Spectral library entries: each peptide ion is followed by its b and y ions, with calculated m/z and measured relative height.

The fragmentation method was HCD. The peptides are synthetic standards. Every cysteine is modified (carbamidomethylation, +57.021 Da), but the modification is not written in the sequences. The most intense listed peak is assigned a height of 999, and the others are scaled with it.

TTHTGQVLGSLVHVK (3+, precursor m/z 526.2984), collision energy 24
<peaks>
147.113(36) "y(1)"
203.103(24) "b(2)"
246.181(36) "y(2)"
298.200(12) "y(5)^2"
313.648(59) "b(6)^2"
340.162(24) "b(3)"
341.716(59) "y(6)^2"
363.182(202) "b(7)^2"
370.227(143) "y(7)^2"
383.240(59) "y(3)"
419.725(119) "b(8)^2"
426.769(202) "y(8)^2"
441.209(12) "b(4)"
448.235(24) "b(9)^2"
476.303(24) "y(9)^2"
482.309(119) "y(4)"
491.751(24) "b(10)^2"
595.393(71) "y(5)"
619.367(48) "y(12)^2"
626.289(274) "b(6)"
666.357(48) "b(13)^2"
682.425(143) "y(6)"
687.896(107) "y(13)^2"
715.891(36) "b(14)^2"
725.358(678) "b(7)"
739.446(999) "y(7)"
838.442(48) "b(8)"
852.530(178) "y(8)"
895.463(24) "b(9)"
951.599(12) "y(9)"
982.495(12) "b(10)"
</peaks>

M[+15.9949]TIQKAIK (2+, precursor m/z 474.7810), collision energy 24
<peaks>
147.113(999) "y(1)"
249.090(300) "b(2)"
260.197(170) "y(2)"
331.234(120) "y(3)"
345.186(60) "b(6)^2"
350.739(50) "y(6)^2"
362.174(130) "b(3)"
401.263(60) "y(7)^2"
459.329(180) "y(4)"
490.233(80) "b(4)"
587.388(270) "y(5)"
618.328(40) "b(5)"
689.365(320) "b(6)"
700.472(539) "y(6)"
801.519(180) "y(7)"
802.449(490) "b(7)"
</peaks>

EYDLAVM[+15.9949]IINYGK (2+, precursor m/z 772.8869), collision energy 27
<peaks>
147.113(40) "y(1)"
204.134(270) "y(2)"
293.113(140) "b(2)"
367.198(270) "y(3)"
408.140(549) "b(3)"
427.726(30) "y(7)^2"
477.260(80) "y(8)^2"
481.241(609) "y(4)"
512.778(40) "y(9)^2"
521.224(120) "b(4)"
569.320(40) "y(10)^2"
592.261(230) "b(5)"
594.325(360) "y(5)"
691.330(100) "b(6)"
707.409(320) "y(6)"
838.365(70) "b(7)"
854.444(819) "y(7)"
951.449(70) "b(8)"
953.512(999) "y(8)"
1024.550(959) "y(9)"
1064.533(30) "b(9)"
1137.634(210) "y(10)"
1252.661(320) "y(11)"
1341.640(20) "b(11)"
</peaks>

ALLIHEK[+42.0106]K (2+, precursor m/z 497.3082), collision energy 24
<peaks>
147.113(140) "y(1)"
185.128(539) "b(2)"
292.164(100) "y(4)^2"
298.213(599) "b(3)"
317.218(280) "y(2)"
348.706(170) "y(5)^2"
405.248(999) "y(6)^2"
411.297(80) "b(4)"
446.261(190) "y(3)"
461.790(310) "y(7)^2"
548.355(100) "b(5)"
583.320(839) "y(4)"
677.398(170) "b(6)"
696.404(759) "y(5)"
809.488(689) "y(6)"
847.504(140) "b(7)"
</peaks>

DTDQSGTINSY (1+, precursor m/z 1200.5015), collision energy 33
<peaks>
182.081(49) "y(1)"
217.082(819) "b(2)"
269.113(180) "y(2)"
332.109(508) "b(3)"
383.156(229) "y(3)"
460.167(852) "b(4)"
547.199(999) "b(5)"
604.221(295) "b(6)"
705.269(557) "b(7)"
818.353(82) "b(8)"
1019.428(33) "b(10)"
</peaks>

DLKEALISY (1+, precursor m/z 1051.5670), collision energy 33
<peaks>
229.118(60) "b(2)"
269.113(40) "y(2)"
357.213(180) "b(3)"
382.197(20) "y(3)"
486.256(539) "b(4)"
557.293(829) "b(5)"
670.377(999) "b(6)"
783.461(460) "b(7)"
823.456(80) "y(7)"
870.493(110) "b(8)"
936.540(20) "y(8)"
</peaks>

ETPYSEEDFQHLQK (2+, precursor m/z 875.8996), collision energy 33
<peaks>
147.113(141) "y(1)"
231.098(131) "b(2)"
275.171(222) "y(2)"
388.255(232) "y(3)"
525.314(373) "y(4)"
578.246(61) "b(5)"
630.796(172) "y(10)^2"
653.373(101) "y(5)"
712.328(182) "y(11)^2"
760.854(999) "y(12)^2"
800.441(333) "y(6)"
915.468(232) "y(7)"
1044.511(293) "y(8)"
1173.553(282) "y(9)"
1260.585(868) "y(10)"
1423.649(252) "y(11)"
1520.702(202) "y(12)"
</peaks>

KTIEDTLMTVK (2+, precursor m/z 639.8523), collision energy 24
<peaks>
147.113(234) "y(1)"
230.150(143) "b(2)"
246.181(91) "y(2)"
343.234(52) "b(3)"
347.229(117) "y(3)"
472.277(65) "b(4)"
587.304(117) "b(5)"
692.401(143) "y(6)"
801.435(78) "b(7)"
807.428(234) "y(7)"
932.476(91) "b(8)"
936.471(376) "y(8)"
1033.523(169) "b(9)"
1049.555(649) "y(9)"
1132.592(298) "b(10)"
1150.602(999) "y(10)"
</peaks>

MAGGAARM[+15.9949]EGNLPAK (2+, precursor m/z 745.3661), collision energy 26
<peaks>
147.113(120) "y(1)"
203.085(10) "b(2)"
218.150(40) "y(2)"
315.203(999) "y(3)"
428.287(100) "y(4)"
531.726(120) "b(11)^2"
588.268(150) "b(12)^2"
599.351(90) "y(6)"
615.303(20) "b(7)"
636.795(80) "b(13)^2"
644.327(90) "y(13)^2"
672.313(60) "b(14)^2"
679.846(60) "y(14)^2"
762.339(10) "b(8)"
891.381(90) "b(9)"
948.403(20) "b(10)"
1062.446(110) "b(11)"
1175.530(639) "b(12)"
1287.647(20) "y(13)"
1343.620(70) "b(14)"
</peaks>

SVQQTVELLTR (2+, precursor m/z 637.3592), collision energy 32
<peaks>
175.119(200) "y(1)"
187.108(410) "b(2)"
276.167(242) "y(2)"
315.166(252) "b(3)"
389.251(284) "y(3)"
416.250(11) "y(7)^2"
443.225(53) "b(4)"
502.335(410) "y(4)"
631.377(862) "y(5)"
730.446(547) "y(6)"
831.493(999) "y(7)"
959.552(757) "y(8)"
1087.611(410) "y(9)"
</peaks>

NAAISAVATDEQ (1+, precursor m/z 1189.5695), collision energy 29
<peaks>
147.076(120) "y(1)"
186.087(280) "b(2)"
257.124(999) "b(3)"
276.119(140) "y(2)"
370.208(659) "b(4)"
391.146(110) "y(3)"
457.241(250) "b(5)"
492.194(280) "y(4)"
528.278(919) "b(6)"
563.231(390) "y(5)"
627.346(889) "b(7)"
662.299(330) "y(6)"
698.383(330) "b(8)"
733.336(100) "y(7)"
799.431(130) "b(9)"
820.368(160) "y(8)"
914.458(60) "b(10)"
933.452(40) "y(9)"
1004.490(20) "y(10)"
1043.500(70) "b(11)"
</peaks>

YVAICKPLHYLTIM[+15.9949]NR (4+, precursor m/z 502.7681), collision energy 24
<peaks>
263.139(174) "b(2)"
275.144(22) "y(4)^2"
289.162(22) "y(2)"
325.668(22) "y(5)^2"
334.176(33) "b(3)"
415.886(22) "b(10)^3"
436.197(98) "y(3)"
447.260(11) "b(4)"
453.581(22) "b(11)^3"
463.742(22) "y(7)^2"
487.264(65) "b(12)^3"
521.271(33) "y(12)^3"
532.271(22) "y(8)^2"
541.794(54) "b(9)^2"
549.281(65) "y(4)"
558.965(76) "y(13)^3"
582.644(999) "y(14)^3"
615.667(293) "y(15)^3"
623.326(33) "b(10)^2"
637.340(98) "y(10)^2"
650.329(152) "y(5)"
701.387(33) "y(11)^2"
730.392(43) "b(12)^2"
763.413(65) "y(6)"
781.403(76) "y(12)^2"
926.476(22) "y(7)"
</peaks>